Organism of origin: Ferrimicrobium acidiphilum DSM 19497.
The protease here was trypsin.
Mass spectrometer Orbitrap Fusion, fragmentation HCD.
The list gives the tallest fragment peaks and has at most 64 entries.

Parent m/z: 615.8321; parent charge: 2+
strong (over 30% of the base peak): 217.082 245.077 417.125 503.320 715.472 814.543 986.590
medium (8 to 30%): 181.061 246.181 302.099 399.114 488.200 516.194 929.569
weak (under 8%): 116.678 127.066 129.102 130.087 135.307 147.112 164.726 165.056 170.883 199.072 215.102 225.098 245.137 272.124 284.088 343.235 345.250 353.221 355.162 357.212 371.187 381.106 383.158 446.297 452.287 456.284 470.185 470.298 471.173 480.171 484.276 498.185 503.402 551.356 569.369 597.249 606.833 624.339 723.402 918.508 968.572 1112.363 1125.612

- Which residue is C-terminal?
  The residue is lysine (K).

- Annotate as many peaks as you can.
  147.112 [y1 +K] | 246.181 [y2 +V] | 345.250 [y3 +V] | 446.297 [y4 +T] | 503.320 [y5 +G] | 715.472 [y7 +VI] | 814.543 [y8 +V] | 929.569 [y9 +D] | 986.590 [y10 +G] | 245.077 [b2 +DE] | 302.099 [b3 +G] | 417.125 [b4 +D] | 516.194 [b5 +V] | 129.102 [y1-18] | 130.087 [y1-17] | 456.284 [y9-18^2] | 968.572 [y10-18] | 284.088 [b3-18] | 399.114 [b4-18] | 498.185 [b5-18] | 597.249 [b6-18] | 217.082 [a2] | 488.200 [a5] | 606.833 [p-18^2] | 215.102 [int. DV] | 272.124 [int. GDV] | 357.212 [int. GTVV]

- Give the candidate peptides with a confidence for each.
  DEGDVVIGTVVK, 0.99

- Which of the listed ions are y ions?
  y1, y2, y3, y4, y5, y7, y8, y9 and y10.